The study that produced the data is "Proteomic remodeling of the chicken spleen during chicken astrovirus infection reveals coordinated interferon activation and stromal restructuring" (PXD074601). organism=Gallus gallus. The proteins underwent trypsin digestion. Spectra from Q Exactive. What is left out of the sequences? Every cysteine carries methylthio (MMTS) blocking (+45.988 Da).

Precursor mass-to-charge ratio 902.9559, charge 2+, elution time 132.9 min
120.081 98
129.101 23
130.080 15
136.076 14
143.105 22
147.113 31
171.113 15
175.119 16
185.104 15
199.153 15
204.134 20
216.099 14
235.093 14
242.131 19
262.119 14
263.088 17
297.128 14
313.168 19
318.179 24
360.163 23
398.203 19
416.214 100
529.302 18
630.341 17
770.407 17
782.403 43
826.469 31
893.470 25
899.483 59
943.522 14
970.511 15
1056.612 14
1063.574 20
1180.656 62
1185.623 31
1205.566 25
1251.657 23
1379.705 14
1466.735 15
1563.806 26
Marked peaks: y1 147.113, y2 204.134, y4 416.214, y5 529.302, y6 630.341, y8 826.469, y11 1185.623, b2 171.113, b3 318.179, y1-H2O 129.101, y4-H2O 398.203, internal-ASG 216.099, F immonium 120.081
Suggested sequence: GIFASGSPFDPVTLPN[Deamidated]GK
Match confidence: very strong
Elemental formula: C83H125N19O26
Calculated mass: 1803.9043 Da
Error: -3.9 ppm
Bond coverage: 9 of 17
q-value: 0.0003